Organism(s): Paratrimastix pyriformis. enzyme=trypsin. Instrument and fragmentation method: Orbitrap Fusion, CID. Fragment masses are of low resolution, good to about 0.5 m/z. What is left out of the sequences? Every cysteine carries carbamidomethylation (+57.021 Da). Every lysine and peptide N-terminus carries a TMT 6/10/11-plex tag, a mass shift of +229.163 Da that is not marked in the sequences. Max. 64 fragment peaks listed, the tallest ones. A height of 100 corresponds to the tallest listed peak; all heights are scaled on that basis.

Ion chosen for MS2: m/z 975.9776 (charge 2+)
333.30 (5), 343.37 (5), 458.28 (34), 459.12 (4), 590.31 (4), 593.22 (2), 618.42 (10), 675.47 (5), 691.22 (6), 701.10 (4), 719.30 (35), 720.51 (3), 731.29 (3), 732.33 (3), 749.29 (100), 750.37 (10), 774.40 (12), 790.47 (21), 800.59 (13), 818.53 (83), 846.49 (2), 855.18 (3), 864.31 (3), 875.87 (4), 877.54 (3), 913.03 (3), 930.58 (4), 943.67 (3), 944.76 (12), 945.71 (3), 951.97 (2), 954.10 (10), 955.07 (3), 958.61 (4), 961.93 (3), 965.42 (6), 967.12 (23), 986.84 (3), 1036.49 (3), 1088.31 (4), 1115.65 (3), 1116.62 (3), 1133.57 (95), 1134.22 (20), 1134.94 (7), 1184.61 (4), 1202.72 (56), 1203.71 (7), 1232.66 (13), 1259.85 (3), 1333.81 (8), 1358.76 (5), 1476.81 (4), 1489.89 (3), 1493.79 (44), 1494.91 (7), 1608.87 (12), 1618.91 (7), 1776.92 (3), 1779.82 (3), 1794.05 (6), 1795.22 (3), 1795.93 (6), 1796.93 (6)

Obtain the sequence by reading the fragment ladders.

From precursor m/z 975.9776 and charge 2+, the neutral mass comes to 1949.941 Da.

y ions in order from the C-terminus, measured from water plus a proton (19.018):
y ion 333.30: +314.28 = a gap that may be Q + W (this step gives no order)
y ion 593.22: +259.92 = a gap that may be E + M, or F + L/I, or L/I + M(+15.99), or P + Y (this step gives no order)
y ion 749.29: +156.07 = a gap that may be R, or G + V (this step gives no order)
y ion 965.42: +216.13 = a gap that may be D + T, or E + S (this step gives no order)
y ion 1036.49: +71.07 = A
y ion 1133.57: +97.08 = P
y ion 1232.66: +99.09 = V
y ion 1333.81: +101.15 = T
y ion 1493.79: +159.98 = C(+57.02)
y ion 1608.87: +115.08 = D
What is left from the last y ion to MH+: 342.08 = L/I with the terminal +229.16

b series (read from the N-terminus; start 1.007, a proton):
b1 343.37: +342.36 = L/I with the terminal +229.16
b2 458.28: +114.91 = D
b3 618.42: +160.14 = C(+57.02)
b4 719.30: +100.88 = T
b5 818.53: +99.23 = V
b ion 1202.72: +384.19 = a gap (residues unknown)
b ion 1259.85: +57.13 = G
b ion 1358.76: +98.91 = V
b ion 1489.89: +131.13 = M
b ion 1618.91: +129.02 = E
b ion 1776.92: +158.01 = a gap that may be A + S, or G + T (this step gives no order)
MH+ minus water minus the last b ion: 156.02 = R

Combined: LDCTVPA<216.13>GVME<158.01>R. These steps give only the mass of each gap. Any L could be I.

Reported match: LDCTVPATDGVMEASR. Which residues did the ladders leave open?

The gap of 216.13 is TD, calculated 216.075.
The gap of 158.01 is AS, calculated 158.069.
Whole peptide: calculated 1949.939 Da, measured 1949.941.

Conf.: confident, 99%
Assigned peaks:
| m/z | ion |
|---|---|
| 333.30 | y3 |
| 343.37 | b1 |
| 458.28 | b2 |
| 459.12 | b2 iso1 |
| 590.31 | a3 |
| 593.22 | y5 |
| 618.42 | b3 |
| 675.47 | y6-NH3 |
| 719.30 | b4 |
| 732.33 | y7-NH3 |
| 749.29 | y7 |
| 750.37 | y7 iso1 |
| 790.47 | a5 |
| 800.59 | b5-H2O |
| 818.53 | b5 |
| 846.49 | y8-H2O |
| 958.61 | a7 |
| 965.42 | y9 |
| 967.12 | parent-H2O^2+ |
| 1036.49 | y10 |
| 1115.65 | y11-H2O |
| 1133.57 | y11 |
| 1184.61 | b9-H2O |
| 1202.72 | b9 |
| 1203.71 | b9 iso1 |
| 1232.66 | y12 |
| 1259.85 | b10 |
| 1333.81 | y13 |
| 1358.76 | b11 |
| 1476.81 | y14-NH3 |
| 1489.89 | b12 |
| 1493.79 | y14 |
| 1494.91 | y14 iso1 |
| 1608.87 | y15 |
| 1618.91 | b13 |
| 1776.92 | b15 |